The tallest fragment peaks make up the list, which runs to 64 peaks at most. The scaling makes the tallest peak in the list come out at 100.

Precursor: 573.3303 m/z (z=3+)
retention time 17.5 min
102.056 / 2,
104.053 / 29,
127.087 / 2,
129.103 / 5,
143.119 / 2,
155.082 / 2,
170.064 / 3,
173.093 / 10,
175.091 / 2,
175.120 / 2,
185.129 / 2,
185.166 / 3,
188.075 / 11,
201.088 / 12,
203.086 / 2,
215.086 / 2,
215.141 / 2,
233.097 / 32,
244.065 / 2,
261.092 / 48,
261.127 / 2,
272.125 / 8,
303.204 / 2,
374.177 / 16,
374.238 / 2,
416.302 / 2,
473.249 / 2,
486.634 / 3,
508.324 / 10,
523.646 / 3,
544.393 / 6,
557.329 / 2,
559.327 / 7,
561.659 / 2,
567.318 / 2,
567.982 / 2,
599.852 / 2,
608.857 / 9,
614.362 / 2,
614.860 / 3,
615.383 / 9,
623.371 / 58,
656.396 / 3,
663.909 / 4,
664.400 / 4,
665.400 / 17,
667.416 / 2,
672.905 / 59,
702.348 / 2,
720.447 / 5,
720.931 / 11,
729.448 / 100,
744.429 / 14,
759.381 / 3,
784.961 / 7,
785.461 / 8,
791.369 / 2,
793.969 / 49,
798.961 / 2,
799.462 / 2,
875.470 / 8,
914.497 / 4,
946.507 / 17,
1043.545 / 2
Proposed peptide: MELVTESRLDKLRK [99%]
Theoretical neutral mass: 1716.9556 Da
Precursor mass error: +7.8 ppm
Matched intensity: 70%
Cleavages seen: 7 of 13
From protein: Aminopeptidase YpdF (DEACI_2490, A0A8S0WGS5)
Protein's organism: Acididesulfobacillus acetoxydans
Precursor neutral mass: 1716.969 Da
Ions assigned:
102.056 / 2 "imm. E",
104.053 / 29 "imm. M",
127.087 / 2 "unassigned",
129.103 / 5 "y(1)-18",
143.119 / 2 "unassigned",
155.082 / 2 "unassigned",
170.064 / 3 "unassigned",
173.093 / 10 "unassigned",
175.091 / 2 "unassigned",
175.120 / 2 "unassigned",
185.129 / 2 "unassigned",
185.166 / 3 "unassigned",
188.075 / 11 "unassigned",
201.088 / 12 "unassigned",
203.086 / 2 "unassigned",
215.086 / 2 "unassigned",
215.141 / 2 "unassigned",
233.097 / 32 "a(2)",
244.065 / 2 "unassigned",
261.092 / 48 "b(2)",
261.127 / 2 "unassigned",
272.125 / 8 "unassigned",
303.204 / 2 "unassigned",
374.177 / 16 "b(3)",
374.238 / 2 "unassigned",
416.302 / 2 "y(3)",
473.249 / 2 "b(4)",
486.634 / 3 "y(12)(3+)",
508.324 / 10 "y(8)(2+)",
523.646 / 3 "unassigned",
544.393 / 6 "y(4)",
557.329 / 2 "unassigned",
559.327 / 7 "unassigned",
561.659 / 2 "unassigned",
567.318 / 2 "unassigned",
567.982 / 2 "unassigned",
599.852 / 2 "unassigned",
608.857 / 9 "unassigned",
614.362 / 2 "y(10)-18(2+)",
614.860 / 3 "y(10)-17(2+)",
615.383 / 9 "unassigned",
623.371 / 58 "y(10)(2+)",
656.396 / 3 "unassigned",
663.909 / 4 "unassigned",
664.400 / 4 "unassigned",
665.400 / 17 "unassigned",
667.416 / 2 "unassigned",
672.905 / 59 "y(11)(2+)",
702.348 / 2 "unassigned",
720.447 / 5 "y(12)-18(2+)",
720.931 / 11 "y(12)-17(2+)",
729.448 / 100 "y(12)(2+)",
744.429 / 14 "unassigned",
759.381 / 3 "unassigned",
784.961 / 7 "y(13)-18(2+)",
785.461 / 8 "y(13)-17(2+)",
791.369 / 2 "unassigned",
793.969 / 49 "y(13)(2+)",
798.961 / 2 "unassigned",
799.462 / 2 "unassigned",
875.470 / 8 "unassigned",
914.497 / 4 "unassigned",
946.507 / 17 "unassigned",
1043.545 / 2 "unassigned"

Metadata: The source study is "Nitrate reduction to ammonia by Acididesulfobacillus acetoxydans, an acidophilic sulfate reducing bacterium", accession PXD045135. The material is from Acididesulfobacillus acetoxydans. Sample details: strain: DSM 29876; material: cells; medium: anoxic basal medium with glycerol and yeast extract; time: mid-exponential phase; treatment: sulfate as electron acceptor (20 mM sulfate). The proteins had been digested by trypsin. Fragmentation: HCD; instrument: Orbitrap Exploris 480.